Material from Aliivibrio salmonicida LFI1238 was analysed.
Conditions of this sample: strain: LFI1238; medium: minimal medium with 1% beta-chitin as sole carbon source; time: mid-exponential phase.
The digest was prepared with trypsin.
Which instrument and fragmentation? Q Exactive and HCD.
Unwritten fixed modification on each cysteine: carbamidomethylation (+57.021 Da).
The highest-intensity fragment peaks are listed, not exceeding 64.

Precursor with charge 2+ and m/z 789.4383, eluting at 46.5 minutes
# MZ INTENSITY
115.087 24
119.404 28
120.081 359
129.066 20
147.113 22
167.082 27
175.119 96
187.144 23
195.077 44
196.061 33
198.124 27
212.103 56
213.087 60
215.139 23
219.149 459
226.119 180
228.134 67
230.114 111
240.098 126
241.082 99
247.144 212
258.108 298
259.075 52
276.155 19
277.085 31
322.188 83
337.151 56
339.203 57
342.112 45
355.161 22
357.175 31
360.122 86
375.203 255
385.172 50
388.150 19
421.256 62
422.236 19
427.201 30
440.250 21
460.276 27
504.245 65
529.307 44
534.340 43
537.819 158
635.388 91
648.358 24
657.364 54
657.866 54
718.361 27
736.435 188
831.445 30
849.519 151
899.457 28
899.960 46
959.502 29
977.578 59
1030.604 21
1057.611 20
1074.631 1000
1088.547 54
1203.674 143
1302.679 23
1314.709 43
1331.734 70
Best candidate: FVQEPQLTTLVFR
Reliability: 99%
Modified residues: none | Calculated monoisotopic mass: 1576.8613 Da | Explained intensity: 82% | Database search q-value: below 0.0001 | Protein: L-2,4-diaminobutyrate decarboxylase (VSAL_I0134, B6EP92) | Location: 422-434 | Measured neutral mass: 1576.862 Da
Labelled peaks: y1 at 175.119 | y2 at 322.188 | y3 at 421.256 | y4 at 534.340 | y5 at 635.388 | y6 at 736.435 | y7 at 849.519 | y8 at 977.578 | y9 at 1074.631 | y9^2 at 537.819 | y10 at 1203.674 | y11 at 1331.734 | b2 at 247.144 | b3 at 375.203 | b4 at 504.245 | y9-NH3 at 1057.611 | y9-NH3^2 at 529.307 | y11-NH3 at 1314.709 | y11-H2O^2 at 657.364 | a2 at 219.149 | internal LT-CO at 187.144 | internal PQ-CO at 198.124 | internal LT at 215.139 | internal PQ at 226.119 | internal VQ at 228.134 | internal QE-CO at 230.114 | internal QE-H2O at 240.098 | internal QE at 258.108 | internal QEP-H2O at 337.151 | internal PQL at 339.203 | internal QEP at 355.161 | internal VQE at 357.175 | internal PQLT at 440.250 | imm. F at 120.081 | y11-H2O^2+i at 657.866
Likely also present: EM(ox)TLEQLEEALEK, charge 2, m/z 789.88; its peaks: y1 at 147.113 | y2 at 276.155 | b2 at 277.085 | y4 at 460.276 | y6 at 718.361 | y7 at 831.445 | y8 at 959.502 | y9 at 1088.547 | y11 at 1302.679